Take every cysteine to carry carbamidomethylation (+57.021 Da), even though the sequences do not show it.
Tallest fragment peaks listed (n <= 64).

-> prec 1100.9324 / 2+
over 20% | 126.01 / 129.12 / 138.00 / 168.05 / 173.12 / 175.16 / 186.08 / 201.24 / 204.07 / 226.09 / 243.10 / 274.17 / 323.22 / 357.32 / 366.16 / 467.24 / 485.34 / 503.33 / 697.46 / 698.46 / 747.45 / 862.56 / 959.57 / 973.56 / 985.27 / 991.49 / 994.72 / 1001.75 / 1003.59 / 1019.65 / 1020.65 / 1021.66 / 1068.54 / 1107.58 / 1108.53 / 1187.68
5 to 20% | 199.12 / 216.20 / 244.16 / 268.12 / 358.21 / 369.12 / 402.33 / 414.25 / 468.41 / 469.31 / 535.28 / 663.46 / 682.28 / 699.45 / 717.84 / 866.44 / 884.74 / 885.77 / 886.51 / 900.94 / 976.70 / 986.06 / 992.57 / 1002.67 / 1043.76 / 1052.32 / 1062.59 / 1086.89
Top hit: no peptide assigned
Neutral mass: 2199.850 Da

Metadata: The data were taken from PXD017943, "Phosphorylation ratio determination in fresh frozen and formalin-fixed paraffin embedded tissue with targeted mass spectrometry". The analysed material came from Homo sapiens. The peptides were measured on Orbitrap Fusion Lumos. MS2 resolution: low (0.5 m/z tolerance).